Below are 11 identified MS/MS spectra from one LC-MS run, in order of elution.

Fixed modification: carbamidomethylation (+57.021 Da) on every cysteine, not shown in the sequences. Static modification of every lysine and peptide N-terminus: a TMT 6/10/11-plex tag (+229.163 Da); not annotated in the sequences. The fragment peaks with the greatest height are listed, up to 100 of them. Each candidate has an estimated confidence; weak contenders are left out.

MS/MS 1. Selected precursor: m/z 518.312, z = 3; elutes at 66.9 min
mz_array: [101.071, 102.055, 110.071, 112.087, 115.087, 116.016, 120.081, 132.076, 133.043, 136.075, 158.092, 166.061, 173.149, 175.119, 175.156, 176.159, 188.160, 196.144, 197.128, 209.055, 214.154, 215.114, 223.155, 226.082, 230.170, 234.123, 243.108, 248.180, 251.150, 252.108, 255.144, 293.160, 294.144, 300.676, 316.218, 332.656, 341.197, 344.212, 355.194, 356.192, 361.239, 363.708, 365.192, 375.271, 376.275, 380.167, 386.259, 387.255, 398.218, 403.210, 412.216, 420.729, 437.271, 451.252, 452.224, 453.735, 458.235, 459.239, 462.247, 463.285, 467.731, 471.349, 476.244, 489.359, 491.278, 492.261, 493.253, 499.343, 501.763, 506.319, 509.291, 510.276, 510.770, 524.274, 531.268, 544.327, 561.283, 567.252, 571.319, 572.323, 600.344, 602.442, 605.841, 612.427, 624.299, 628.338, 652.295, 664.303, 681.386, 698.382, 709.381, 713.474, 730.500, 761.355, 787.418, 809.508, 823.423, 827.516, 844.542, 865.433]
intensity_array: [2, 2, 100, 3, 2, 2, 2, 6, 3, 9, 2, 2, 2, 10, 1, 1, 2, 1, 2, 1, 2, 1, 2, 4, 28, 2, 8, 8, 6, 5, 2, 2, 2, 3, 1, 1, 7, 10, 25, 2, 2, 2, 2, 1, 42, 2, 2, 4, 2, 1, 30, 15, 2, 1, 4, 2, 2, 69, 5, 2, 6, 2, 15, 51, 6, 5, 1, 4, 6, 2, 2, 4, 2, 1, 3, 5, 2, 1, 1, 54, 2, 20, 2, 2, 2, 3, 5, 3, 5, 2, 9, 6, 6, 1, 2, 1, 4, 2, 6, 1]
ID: NDLHNQIIK (99%)
Labelled peaks:
101.071 → imm(Q)
110.071 → imm(H)
215.114 → int. NQ-CO
223.155 → int. LH-CO
230.170 → intact tag
243.108 → int. NQ
251.150 → int. LH
252.108 → int. HN
316.218 → a1
344.212 → b1
355.194 → b4++
356.192 → int. NQI
365.192 → int. LHN
376.275 → y1
380.167 → int. HNQ
403.210 → b5-H2O++
412.216 → b5++
459.239 → b2
467.731 → b6-NH3++
471.349 → y2-H2O
476.244 → b6++
489.359 → y2
493.253 → int. LHNQ
524.274 → b7-NH3++
544.327 → a3
572.323 → b3
602.442 → y3
681.386 → a4
709.381 → b4
713.474 → y4-NH3
730.500 → y4
823.423 → b5
827.516 → y5-NH3
844.542 → y5

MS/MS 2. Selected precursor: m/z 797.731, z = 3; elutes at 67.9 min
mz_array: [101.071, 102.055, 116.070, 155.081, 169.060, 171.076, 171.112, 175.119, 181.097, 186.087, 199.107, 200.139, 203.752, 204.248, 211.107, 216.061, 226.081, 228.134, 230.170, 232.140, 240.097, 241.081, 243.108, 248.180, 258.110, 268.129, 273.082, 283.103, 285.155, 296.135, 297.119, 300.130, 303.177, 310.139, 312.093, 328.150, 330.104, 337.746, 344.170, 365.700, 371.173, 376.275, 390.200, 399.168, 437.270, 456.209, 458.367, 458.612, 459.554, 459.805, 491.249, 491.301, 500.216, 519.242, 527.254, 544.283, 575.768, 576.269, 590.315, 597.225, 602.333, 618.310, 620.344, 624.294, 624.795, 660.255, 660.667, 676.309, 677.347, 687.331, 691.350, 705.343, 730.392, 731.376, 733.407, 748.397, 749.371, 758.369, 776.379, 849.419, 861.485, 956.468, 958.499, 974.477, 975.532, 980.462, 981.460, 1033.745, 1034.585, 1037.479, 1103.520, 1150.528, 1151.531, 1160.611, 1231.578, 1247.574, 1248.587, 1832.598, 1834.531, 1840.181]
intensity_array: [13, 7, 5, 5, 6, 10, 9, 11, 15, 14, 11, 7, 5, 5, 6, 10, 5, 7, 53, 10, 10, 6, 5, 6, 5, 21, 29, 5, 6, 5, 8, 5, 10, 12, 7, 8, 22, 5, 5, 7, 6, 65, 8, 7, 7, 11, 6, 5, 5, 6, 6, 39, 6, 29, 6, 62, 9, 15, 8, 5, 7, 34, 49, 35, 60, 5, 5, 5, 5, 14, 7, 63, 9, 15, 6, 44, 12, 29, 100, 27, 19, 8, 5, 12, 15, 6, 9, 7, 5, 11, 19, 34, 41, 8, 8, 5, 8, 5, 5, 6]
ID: CEVSAPTEQGQNLQEDK (99%)
Labelled peaks:
101.071 → imm(Q)
102.055 → imm(E)
171.112 → int. PT-CO
181.097 → int. PT-H2O
186.087 → int. QG
199.107 → int. PT
200.139 → int. NL-CO
228.134 → int. NL
230.170 → intact tag
240.097 → int. EQ-H2O
243.108 → int. QN
258.110 → int. EQ
300.130 → int. GQN
310.139 → int. PTE-H2O
328.150 → int. PTE
365.700 → y4-H2O++
376.275 → y1
390.200 → b1
456.209 → int. PTEQ
491.249 → a2
491.301 → y2
519.242 → b2
590.315 → a3
602.333 → y3-H2O
618.310 → b3
620.344 → y3
677.347 → a4
687.331 → b4-H2O
705.343 → b4
730.392 → y4-H2O
731.376 → y4-NH3
748.397 → y4
758.369 → b5-H2O
776.379 → b5
861.485 → y5
956.468 → b7-H2O
958.499 → y6-NH3
974.477 → b7
975.532 → y6
1103.520 → b8
1160.611 → y8
1231.578 → b9

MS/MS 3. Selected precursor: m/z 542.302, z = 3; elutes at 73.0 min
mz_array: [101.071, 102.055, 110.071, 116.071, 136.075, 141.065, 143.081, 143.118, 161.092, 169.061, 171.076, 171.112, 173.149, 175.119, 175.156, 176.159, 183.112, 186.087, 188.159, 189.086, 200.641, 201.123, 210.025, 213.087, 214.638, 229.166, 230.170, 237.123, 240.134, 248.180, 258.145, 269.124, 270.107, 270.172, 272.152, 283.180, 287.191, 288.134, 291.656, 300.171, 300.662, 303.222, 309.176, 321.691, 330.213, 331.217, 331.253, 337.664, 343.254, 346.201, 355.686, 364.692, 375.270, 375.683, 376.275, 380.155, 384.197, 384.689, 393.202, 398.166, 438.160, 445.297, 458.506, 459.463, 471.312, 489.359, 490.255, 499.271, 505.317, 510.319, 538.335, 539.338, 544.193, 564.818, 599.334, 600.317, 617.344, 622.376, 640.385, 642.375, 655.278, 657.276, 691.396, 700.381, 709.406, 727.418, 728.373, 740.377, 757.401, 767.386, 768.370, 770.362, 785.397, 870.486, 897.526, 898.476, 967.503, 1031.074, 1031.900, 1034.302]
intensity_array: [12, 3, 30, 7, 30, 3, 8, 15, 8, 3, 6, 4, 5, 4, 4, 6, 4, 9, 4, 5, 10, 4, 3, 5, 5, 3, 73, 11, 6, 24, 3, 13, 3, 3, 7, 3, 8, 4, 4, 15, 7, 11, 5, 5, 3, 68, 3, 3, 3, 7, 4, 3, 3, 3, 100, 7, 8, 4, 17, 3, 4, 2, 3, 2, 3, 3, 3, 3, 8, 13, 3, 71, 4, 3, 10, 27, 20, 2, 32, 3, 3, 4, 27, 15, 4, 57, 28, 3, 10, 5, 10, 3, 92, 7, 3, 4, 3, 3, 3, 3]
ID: TPDGQGLSTYK (99%)
Labelled peaks:
101.071 → imm(Q)
136.075 → imm(Y)
143.118 → int. GL-CO
161.092 → int. ST-CO
171.076 → int. ST-H2O
171.112 → int. GL
183.112 → int. LS-H2O
186.087 → int. GQ
189.086 → int. ST
201.123 → int. LS
213.087 → int. PD
230.170 → intact tag
240.134 → int. GLS-H2O
258.145 → int. GLS
270.107 → int. PDG
270.172 → y2++
303.222 → a1
331.217 → b1
376.275 → y1
398.166 → int. PDGQ
539.338 → y2
600.317 → b4
622.376 → y3-H2O
640.385 → y3
700.381 → a5
709.406 → y4-H2O
727.418 → y4
728.373 → b5
757.401 → a6
767.386 → b6-H2O
768.370 → b6-NH3
785.397 → b6
870.486 → a7
897.526 → y6
898.476 → b7
967.503 → b8-H2O

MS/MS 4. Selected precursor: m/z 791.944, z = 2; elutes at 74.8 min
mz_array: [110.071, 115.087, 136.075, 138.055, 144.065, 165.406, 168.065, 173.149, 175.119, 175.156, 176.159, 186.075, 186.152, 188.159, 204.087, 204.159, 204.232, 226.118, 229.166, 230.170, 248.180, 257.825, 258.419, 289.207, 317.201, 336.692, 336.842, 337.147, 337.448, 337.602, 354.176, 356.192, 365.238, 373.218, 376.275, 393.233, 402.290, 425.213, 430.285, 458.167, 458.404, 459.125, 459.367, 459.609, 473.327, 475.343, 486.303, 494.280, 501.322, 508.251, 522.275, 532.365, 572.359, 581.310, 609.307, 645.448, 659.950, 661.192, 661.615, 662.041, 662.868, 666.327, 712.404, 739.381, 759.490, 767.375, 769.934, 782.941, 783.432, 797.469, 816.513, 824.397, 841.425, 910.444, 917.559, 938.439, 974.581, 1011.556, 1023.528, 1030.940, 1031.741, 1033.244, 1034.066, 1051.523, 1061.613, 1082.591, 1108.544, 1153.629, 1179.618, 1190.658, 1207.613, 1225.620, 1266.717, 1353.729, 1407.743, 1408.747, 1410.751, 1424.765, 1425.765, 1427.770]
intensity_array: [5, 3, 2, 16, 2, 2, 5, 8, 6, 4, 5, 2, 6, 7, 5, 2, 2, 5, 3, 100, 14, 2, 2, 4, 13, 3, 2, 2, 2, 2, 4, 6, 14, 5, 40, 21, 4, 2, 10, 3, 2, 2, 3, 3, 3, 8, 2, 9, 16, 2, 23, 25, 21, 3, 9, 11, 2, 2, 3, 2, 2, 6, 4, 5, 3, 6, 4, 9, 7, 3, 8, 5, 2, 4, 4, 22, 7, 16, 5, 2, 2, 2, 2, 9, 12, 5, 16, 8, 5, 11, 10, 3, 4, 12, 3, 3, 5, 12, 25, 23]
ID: YESGTGNLGVK (99%)
Labelled peaks:
136.075 → imm(Y)
230.170 → intact tag
365.238 → a1
376.275 → y1
393.233 → b1
475.343 → y2
494.280 → a2
522.275 → b2
532.365 → y3
581.310 → a3
609.307 → b3
645.448 → y4
666.327 → b4
739.381 → a5
759.490 → y5
767.375 → b5
782.941 → prec-H2O++
783.432 → prec-NH3++
816.513 → y6
824.397 → b6
910.444 → a7
917.559 → y7
938.439 → b7
974.581 → y8
1023.528 → a8
1051.523 → b8
1061.613 → y9
1108.544 → b9
1179.618 → a10
1190.658 → y10
1207.613 → b10
Probably mixed in: SLAAPQQATLPTR/2 at m/z 791.95, with y1 175.119, y3 373.218, b2 430.285, y4 486.303, b3 501.322, b4 572.359, b6 797.469, y9 1011.556, y10 1082.591, y11 1153.629, y12 1266.717

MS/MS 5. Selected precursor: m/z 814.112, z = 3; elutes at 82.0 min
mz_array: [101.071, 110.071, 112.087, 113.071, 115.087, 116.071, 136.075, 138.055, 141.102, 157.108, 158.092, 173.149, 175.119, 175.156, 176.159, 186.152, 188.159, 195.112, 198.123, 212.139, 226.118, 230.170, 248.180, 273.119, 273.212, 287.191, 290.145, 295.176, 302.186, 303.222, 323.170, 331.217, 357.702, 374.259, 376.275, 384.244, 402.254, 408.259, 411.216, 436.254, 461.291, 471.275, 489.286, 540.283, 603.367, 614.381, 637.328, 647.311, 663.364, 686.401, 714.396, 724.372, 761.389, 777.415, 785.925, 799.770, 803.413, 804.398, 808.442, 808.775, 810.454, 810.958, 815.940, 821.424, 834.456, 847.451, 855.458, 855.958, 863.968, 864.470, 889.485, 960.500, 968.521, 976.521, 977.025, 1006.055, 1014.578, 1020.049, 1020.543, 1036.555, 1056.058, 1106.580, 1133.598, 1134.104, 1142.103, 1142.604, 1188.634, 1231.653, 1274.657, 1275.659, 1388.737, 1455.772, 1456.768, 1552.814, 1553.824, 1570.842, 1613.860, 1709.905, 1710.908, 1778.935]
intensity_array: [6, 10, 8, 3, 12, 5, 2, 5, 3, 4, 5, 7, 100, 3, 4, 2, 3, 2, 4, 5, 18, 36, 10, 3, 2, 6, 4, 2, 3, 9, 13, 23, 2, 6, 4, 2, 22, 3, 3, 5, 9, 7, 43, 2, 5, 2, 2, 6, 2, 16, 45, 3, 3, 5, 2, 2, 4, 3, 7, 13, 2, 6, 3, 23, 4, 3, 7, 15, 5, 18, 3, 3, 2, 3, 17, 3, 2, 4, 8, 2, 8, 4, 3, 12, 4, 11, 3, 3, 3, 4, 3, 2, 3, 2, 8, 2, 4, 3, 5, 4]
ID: TASPQPPQLSNLRPPSHIDR (99%)
Labelled peaks:
101.071 → imm(Q)
110.071 → imm(H)
112.087 → imm(R-NH3)
157.108 → y1-H2O
158.092 → y1-NH3
175.119 → y1
195.112 → int. PP
198.123 → int. PQ-CO
226.118 → int. PQ
230.170 → intact tag
273.119 → y2-NH3
290.145 → y2
303.222 → a1
323.170 → int. PQP
331.217 → b1
374.259 → a2
384.244 → b2-H2O
402.254 → b2
411.216 → y7++
436.254 → int. PPQL
461.291 → a3
471.275 → b3-H2O
489.286 → b3
540.283 → y4
637.328 → int. PPQLSN
647.311 → int. PPSHID
686.401 → a5
714.396 → b5
724.372 → y6
803.413 → y7-H2O
804.398 → y7-NH3
808.442 → prec-NH3+++
808.775 → prec-NH3+++ iso1
810.454 → b13++
821.424 → y7
855.458 → y15-NH3++
863.968 → y15++
960.500 → y8-NH3
976.521 → y17++
1020.049 → y18++
1020.543 → y18++ iso1
1036.555 → b8
1133.598 → b19++
1274.657 → y11-NH3
1275.659 → y11-NH3 iso1
1709.905 → y15-NH3
1710.908 → y15-NH3 iso1

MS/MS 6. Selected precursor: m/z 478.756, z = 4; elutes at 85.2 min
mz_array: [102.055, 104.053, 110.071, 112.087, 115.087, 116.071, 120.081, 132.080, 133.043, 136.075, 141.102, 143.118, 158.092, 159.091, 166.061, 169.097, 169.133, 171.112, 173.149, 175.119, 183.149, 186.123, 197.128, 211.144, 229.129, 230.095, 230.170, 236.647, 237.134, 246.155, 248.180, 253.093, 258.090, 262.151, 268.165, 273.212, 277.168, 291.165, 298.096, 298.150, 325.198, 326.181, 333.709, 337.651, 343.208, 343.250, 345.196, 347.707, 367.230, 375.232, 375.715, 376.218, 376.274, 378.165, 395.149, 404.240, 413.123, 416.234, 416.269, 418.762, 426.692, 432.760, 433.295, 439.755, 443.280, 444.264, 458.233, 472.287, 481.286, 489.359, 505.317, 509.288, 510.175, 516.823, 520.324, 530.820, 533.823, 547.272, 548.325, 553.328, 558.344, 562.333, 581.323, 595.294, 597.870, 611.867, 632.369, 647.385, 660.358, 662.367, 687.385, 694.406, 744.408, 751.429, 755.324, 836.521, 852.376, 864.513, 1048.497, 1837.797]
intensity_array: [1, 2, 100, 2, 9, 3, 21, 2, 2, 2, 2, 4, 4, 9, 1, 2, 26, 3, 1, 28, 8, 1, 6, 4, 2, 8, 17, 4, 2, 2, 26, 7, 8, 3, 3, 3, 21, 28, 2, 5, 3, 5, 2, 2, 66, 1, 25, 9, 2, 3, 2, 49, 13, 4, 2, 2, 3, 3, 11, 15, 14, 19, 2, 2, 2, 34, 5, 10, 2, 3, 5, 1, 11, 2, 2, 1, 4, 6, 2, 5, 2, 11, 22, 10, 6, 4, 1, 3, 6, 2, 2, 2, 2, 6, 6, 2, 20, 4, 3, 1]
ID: DVHLGLPVPCHDPAR (99%)
Labelled peaks:
110.071 → imm(H)
112.087 → imm(R-NH3)
133.043 → imm(C(cam))
141.102 → int. PA-CO
143.118 → int. LG-CO
158.092 → y1-NH3
169.097 → int. PA
169.133 → int. PV-CO
171.112 → int. LG
175.119 → y1
183.149 → int. LP-CO
197.128 → int. PV
211.144 → int. LP
229.129 → y2-NH3
230.095 → int. PC-CO
230.170 → intact tag
237.134 → int. VH
246.155 → y2
253.093 → int. HD
258.090 → int. PC
268.165 → int. GLP
291.165 → b3++
298.096 → int. CH
298.150 → y5++
325.198 → y3-H2O
326.181 → y3-NH3
343.208 → y3
345.196 → b1
347.707 → b4++
376.218 → b5++
378.165 → y6++
395.149 → int. PCH
413.123 → int. CHD
416.269 → a2
426.692 → y7++
432.760 → b6++
444.264 → b2
458.233 → y4
481.286 → b7++
510.175 → int. PCHD
530.820 → b8++
553.328 → a3
581.323 → b3
595.294 → y5
694.406 → b4
751.429 → b5
755.324 → y6
836.521 → a6
852.376 → y7
864.513 → b6
1048.497 → y9

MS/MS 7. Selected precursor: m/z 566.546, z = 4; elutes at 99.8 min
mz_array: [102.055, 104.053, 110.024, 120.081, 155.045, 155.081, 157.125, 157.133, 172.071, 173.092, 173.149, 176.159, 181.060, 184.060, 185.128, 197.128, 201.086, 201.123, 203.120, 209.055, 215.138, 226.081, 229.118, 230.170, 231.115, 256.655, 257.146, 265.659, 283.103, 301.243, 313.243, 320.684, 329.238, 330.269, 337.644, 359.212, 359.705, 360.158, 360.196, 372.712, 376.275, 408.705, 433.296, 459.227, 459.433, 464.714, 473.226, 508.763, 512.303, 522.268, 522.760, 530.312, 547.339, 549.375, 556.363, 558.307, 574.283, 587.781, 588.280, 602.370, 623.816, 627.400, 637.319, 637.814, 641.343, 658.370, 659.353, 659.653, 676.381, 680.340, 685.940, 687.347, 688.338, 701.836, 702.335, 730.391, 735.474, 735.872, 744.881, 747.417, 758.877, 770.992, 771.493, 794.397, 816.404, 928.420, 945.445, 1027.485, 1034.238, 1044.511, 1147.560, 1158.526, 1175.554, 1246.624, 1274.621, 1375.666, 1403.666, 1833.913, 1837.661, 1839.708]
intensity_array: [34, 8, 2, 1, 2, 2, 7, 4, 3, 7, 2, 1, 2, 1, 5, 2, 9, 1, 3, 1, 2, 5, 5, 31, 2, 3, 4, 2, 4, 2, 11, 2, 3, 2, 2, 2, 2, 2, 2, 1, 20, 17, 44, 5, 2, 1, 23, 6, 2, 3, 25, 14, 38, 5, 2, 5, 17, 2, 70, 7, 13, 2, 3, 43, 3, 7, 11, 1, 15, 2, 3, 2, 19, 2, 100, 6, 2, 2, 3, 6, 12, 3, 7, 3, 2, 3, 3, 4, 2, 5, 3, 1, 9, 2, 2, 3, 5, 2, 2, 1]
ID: EERGDEVMVELAENGK (99%)
Labelled peaks:
102.055 → imm(E)
104.053 → imm(M)
157.133 → int. LA-CO
172.071 → int. NG
173.092 → int. AE-CO
185.128 → int. LA
201.086 → int. AE
201.123 → int. EV-CO
203.120 → int. VM-CO
229.118 → int. EV
230.170 → intact tag
231.115 → int. VM
265.659 → y3-NH3++
359.212 → b1
360.158 → int. EVM
376.275 → y1
408.705 → b5++
433.296 → y2
459.227 → int. EVMV
464.714 → b6-NH3++
473.226 → b6++
522.760 → b7++
530.312 → y3-NH3
547.339 → y3
588.280 → b8++
637.814 → b9++
658.370 → y4-H2O
659.353 → y4-NH3
676.381 → y4
702.335 → b10++
730.391 → y5-NH3
747.417 → y5
758.877 → b11++
794.397 → b12++
816.404 → b5
928.420 → b6-NH3
945.445 → b6
1027.485 → b7-NH3
1044.511 → b7
1147.560 → a8
1158.526 → b8-NH3
1175.554 → b8
1246.624 → a9
1274.621 → b9
1375.666 → a10
1403.666 → b10

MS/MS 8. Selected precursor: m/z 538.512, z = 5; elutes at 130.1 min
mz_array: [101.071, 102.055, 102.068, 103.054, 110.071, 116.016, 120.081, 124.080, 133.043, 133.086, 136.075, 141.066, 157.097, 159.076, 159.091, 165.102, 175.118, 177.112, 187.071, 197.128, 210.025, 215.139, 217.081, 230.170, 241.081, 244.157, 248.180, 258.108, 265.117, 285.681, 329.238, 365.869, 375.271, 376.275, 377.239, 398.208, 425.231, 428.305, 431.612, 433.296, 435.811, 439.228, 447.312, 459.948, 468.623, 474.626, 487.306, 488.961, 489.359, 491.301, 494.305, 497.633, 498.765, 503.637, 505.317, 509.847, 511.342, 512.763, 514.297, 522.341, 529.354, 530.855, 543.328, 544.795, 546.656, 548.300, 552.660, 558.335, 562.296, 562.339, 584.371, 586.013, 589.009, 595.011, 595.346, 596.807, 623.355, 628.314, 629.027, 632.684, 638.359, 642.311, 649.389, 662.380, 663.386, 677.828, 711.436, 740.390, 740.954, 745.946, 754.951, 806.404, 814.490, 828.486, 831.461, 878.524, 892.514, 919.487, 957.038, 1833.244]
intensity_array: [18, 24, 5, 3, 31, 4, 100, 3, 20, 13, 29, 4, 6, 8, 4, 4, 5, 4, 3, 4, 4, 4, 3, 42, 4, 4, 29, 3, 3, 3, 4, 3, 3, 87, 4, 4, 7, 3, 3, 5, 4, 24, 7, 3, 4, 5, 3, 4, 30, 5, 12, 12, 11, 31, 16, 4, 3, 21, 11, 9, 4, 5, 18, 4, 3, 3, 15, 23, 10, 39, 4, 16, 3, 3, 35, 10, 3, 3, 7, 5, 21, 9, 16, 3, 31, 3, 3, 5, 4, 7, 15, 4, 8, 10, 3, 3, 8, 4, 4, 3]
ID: RFGLKPYTSFQELTGEK (99%)
Labelled peaks:
101.071 → imm(Q)
102.055 → imm(E)
120.081 → imm(F)
136.075 → imm(Y)
141.066 → int. TG-H2O
159.076 → int. TG
187.071 → int. GE
197.128 → int. LT-H2O
215.139 → int. LT
230.170 → intact tag
244.157 → y2-H2O++
258.108 → int. QE
265.117 → int. YT
376.275 → y1
474.626 → b8+++
487.306 → y2-H2O
503.637 → b9+++
505.317 → y2
522.341 → b5-NH3++
530.855 → b5++
552.660 → b10+++
562.339 → y3
595.346 → b11+++
638.359 → b12+++
663.386 → y4
711.436 → b8++
745.946 → b9-H2O++
754.951 → b9++
806.404 → y12-NH3++
828.486 → b10++
892.514 → b11++
957.038 → b12++

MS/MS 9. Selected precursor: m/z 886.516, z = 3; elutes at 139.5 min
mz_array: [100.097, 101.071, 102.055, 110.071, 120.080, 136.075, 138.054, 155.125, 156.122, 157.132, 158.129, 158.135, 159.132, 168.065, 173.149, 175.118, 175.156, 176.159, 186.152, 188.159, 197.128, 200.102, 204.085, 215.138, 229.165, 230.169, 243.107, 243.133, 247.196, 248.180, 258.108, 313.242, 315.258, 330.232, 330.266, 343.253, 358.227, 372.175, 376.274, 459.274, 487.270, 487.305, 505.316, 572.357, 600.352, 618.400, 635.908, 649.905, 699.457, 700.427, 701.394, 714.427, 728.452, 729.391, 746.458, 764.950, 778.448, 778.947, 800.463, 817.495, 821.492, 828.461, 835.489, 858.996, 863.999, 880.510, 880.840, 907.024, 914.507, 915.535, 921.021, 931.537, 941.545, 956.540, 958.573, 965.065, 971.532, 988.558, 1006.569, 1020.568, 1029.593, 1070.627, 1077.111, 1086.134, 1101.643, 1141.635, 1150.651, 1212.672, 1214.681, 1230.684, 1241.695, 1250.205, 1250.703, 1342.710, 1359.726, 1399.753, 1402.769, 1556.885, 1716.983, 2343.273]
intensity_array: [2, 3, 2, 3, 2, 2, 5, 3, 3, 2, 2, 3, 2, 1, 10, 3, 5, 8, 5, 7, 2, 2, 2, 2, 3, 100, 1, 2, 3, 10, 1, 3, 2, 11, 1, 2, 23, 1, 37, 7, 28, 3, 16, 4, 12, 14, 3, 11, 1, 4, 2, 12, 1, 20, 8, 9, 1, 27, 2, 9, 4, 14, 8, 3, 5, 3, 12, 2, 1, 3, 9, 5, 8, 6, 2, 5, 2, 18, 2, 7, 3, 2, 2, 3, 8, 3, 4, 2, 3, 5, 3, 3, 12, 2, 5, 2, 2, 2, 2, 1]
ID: QEIEVLKEEIGNAQLEK (99%)
Labelled peaks:
101.071 → imm(Q)
102.055 → imm(E)
200.102 → int. AQ
215.138 → int. EI-CO
230.169 → intact tag
243.107 → int. GNA
243.133 → int. EI
330.232 → a1
358.227 → b1
372.175 → int. EIE
376.274 → y1
459.274 → a2
487.270 → b2
487.305 → y2-H2O
505.316 → y2
572.357 → a3
600.352 → b3
618.400 → y3
649.905 → b7++
699.457 → int. EVLK
714.427 → b8++
728.452 → y4-H2O
729.391 → b4
746.458 → y4
778.947 → b9++
800.463 → y5-NH3
817.495 → y5
828.461 → b5
835.489 → b10++
858.996 → y11++
863.999 → b11++
880.510 → prec-H2O+++
880.840 → prec-NH3+++
907.024 → y12-NH3++
914.507 → y6-NH3
915.535 → y12++
921.021 → b12++
931.537 → y6
941.545 → b6
956.540 → b13++
965.065 → y13++
971.532 → y7-NH3
988.558 → y7
1020.568 → b14++
1029.593 → y14++
1077.111 → b15++
1086.134 → y15++
1101.643 → y8
1141.635 → b16++
1150.651 → y16++
1212.672 → y9-H2O
1230.684 → y9
1342.710 → y10-NH3
1359.726 → y10
1556.885 → b9
1716.983 → y11

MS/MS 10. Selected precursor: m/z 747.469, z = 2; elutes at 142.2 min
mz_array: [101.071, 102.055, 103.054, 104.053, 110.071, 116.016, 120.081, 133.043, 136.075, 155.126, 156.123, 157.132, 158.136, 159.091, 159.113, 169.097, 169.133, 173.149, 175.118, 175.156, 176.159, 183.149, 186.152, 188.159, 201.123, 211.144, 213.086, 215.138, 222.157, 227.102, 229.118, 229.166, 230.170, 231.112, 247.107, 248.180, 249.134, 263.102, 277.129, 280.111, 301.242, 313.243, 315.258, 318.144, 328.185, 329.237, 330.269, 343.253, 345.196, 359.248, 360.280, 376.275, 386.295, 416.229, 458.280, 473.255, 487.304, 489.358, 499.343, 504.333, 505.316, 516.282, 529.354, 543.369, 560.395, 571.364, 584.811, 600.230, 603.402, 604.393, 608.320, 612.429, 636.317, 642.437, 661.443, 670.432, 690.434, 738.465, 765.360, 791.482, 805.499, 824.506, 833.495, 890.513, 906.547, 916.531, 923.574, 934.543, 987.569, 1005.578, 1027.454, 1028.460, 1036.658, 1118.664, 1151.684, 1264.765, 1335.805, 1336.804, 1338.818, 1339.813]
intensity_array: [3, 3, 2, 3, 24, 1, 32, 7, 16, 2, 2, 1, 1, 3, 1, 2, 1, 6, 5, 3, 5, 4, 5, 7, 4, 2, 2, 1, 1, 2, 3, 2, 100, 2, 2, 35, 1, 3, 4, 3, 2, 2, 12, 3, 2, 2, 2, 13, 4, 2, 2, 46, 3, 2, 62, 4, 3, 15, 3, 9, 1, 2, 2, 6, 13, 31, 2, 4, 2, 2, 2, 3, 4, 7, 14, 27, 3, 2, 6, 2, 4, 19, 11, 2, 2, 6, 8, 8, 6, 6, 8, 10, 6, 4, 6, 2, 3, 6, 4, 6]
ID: LDLVYTALK (99%)
Labelled peaks:
136.075 → imm(Y)
201.123 → int. DL-CO
229.118 → int. DL
230.170 → intact tag
315.258 → a1
328.185 → int. DLV
343.253 → b1
359.248 → y1-NH3
376.275 → y1
458.280 → b2
489.358 → y2
543.369 → a3
560.395 → y3
571.364 → b3
642.437 → a4
661.443 → y4
670.432 → b4
738.465 → prec-H2O++
805.499 → a5
824.506 → y5
833.495 → b5
906.547 → y6-NH3
916.531 → b6-H2O
923.574 → y6
934.543 → b6
987.569 → b7-H2O
1005.578 → b7
1036.658 → y7
1118.664 → b8
1151.684 → y8

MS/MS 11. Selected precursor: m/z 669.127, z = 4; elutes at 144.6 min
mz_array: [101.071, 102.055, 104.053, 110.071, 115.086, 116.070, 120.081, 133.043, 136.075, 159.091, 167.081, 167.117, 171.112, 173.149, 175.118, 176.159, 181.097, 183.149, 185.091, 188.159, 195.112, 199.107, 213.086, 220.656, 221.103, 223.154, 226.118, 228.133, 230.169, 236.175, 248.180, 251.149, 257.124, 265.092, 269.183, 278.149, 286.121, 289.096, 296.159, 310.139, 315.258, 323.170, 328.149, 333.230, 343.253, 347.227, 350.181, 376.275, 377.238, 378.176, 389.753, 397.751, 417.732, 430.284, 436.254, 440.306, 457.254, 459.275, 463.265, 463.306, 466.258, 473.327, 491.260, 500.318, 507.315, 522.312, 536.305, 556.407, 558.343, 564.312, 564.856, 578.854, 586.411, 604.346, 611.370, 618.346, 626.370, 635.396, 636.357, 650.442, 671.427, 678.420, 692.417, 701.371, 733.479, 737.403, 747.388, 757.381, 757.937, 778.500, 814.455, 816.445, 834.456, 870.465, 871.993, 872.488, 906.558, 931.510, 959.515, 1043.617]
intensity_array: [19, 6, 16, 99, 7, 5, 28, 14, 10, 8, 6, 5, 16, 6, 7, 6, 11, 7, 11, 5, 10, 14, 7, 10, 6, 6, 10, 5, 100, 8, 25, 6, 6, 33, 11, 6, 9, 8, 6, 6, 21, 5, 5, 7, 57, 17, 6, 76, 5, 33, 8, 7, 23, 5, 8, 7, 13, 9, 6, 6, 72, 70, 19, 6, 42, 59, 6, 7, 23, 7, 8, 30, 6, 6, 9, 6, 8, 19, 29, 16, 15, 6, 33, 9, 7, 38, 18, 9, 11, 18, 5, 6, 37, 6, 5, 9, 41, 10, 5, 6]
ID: LPPIQQHILNMLDPPTEMK (99%)
Labelled peaks:
101.071 → imm(Q)
102.055 → imm(E)
104.053 → imm(M)
110.071 → imm(H)
167.117 → int. PP-CO
171.112 → int. PT-CO
181.097 → int. PT-H2O
185.091 → int. DP-CO
195.112 → int. PP
199.107 → int. PT
213.086 → int. DP
223.154 → int. HI-CO
228.133 → int. LN
230.169 → intact tag
251.149 → int. HI
257.124 → int. QQ
278.149 → int. PPT-H2O
296.159 → int. PPT
310.139 → int. DPP
315.258 → a1
328.149 → int. PTE
343.253 → b1
376.275 → y1
417.732 → y5++
436.254 → int. PPIQ
440.306 → b2
457.254 → y6-H2O++
466.258 → y6++
507.315 → y2
522.312 → b7++
564.312 → int. PPIQQ
578.854 → b8++
618.346 → y3-H2O
635.396 → b9++
636.357 → y3
650.442 → b4
692.417 → b10++
701.371 → int. PPIQQH
737.403 → y4
757.937 → b11++
778.500 → b5
816.445 → y5-H2O
834.456 → y5
871.993 → b13++
872.488 → b13++ iso1
906.558 → b6
931.510 → y6
1043.617 → b7

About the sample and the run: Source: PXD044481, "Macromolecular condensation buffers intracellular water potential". organism=Mus musculus. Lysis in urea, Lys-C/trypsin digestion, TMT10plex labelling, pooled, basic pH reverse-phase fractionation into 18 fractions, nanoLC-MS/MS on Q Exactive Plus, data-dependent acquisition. The sample: material: primary lung fibroblasts; tmt channels: control, hypoosmotic, hyperosmotic, low temperature, high temperature (duplicates) mixed in one run. Proteins were subjected to digestion with trypsin. Method used for fragmentation: HCD.